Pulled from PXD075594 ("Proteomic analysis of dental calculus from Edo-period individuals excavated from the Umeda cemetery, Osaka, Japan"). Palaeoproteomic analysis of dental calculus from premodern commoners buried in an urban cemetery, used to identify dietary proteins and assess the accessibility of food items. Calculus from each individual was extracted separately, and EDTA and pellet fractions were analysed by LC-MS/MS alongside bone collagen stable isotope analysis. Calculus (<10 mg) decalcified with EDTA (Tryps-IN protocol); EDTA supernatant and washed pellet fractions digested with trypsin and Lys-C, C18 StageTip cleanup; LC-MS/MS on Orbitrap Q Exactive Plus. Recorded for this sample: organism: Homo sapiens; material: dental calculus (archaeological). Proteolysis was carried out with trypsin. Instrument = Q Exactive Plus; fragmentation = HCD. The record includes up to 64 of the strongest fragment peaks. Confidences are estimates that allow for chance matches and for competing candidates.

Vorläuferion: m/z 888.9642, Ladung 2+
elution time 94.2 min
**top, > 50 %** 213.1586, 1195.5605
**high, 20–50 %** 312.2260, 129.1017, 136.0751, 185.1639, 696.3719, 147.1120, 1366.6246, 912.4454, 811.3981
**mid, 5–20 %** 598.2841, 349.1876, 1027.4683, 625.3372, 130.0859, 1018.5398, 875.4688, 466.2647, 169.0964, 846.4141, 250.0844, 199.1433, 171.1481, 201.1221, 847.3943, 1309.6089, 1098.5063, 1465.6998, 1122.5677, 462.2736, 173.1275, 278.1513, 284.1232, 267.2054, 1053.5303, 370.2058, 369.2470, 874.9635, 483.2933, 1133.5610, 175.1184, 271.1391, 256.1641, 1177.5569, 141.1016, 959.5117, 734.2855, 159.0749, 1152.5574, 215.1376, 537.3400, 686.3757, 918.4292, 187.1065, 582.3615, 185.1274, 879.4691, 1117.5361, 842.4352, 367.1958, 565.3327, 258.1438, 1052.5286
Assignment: VLVVGNPAN[Deamidated]TN[Deamidated]AYIAMK
ID confidence: 99%
Elemental formula: C79H129N19O25S; Theoretical neutral mass: 1775.9128 Da; Share of listed intensity explained: 74%; Backbone bonds with an ion: 15 of 16; Measured neutral mass: 1775.914 Da
Interpreted peaks: 129.1017 y1-H2O; 130.0859 y1-NH3; 136.0751 Imm-Y; 141.1016 int(PA-CO); 147.1120 y1; 169.0964 int(PA); 171.1481 int(VV-CO); 185.1274 int(IA); 185.1639 a2; 199.1433 int(VV); 213.1586 b2; 256.1641 int(VVG); 271.1391 int(VGN); 278.1513 y2; 284.1232 int(PAN[Deamidated]); 312.2260 b3; 349.1876 y3; 369.2470 int(LVVG); 370.2058 int(VVGN); 462.2736 y4; 565.3327 b6-NH3; 582.3615 b6; 598.2841 y11++; 625.3372 y5; 696.3719 y6; 811.3981 y7; 912.4454 y8; 1027.4683 y9; 1098.5063 y10; 1177.5569 y11-H2O; 1195.5605 y11; 1309.6089 y12; 1366.6246 y13; 1465.6998 y14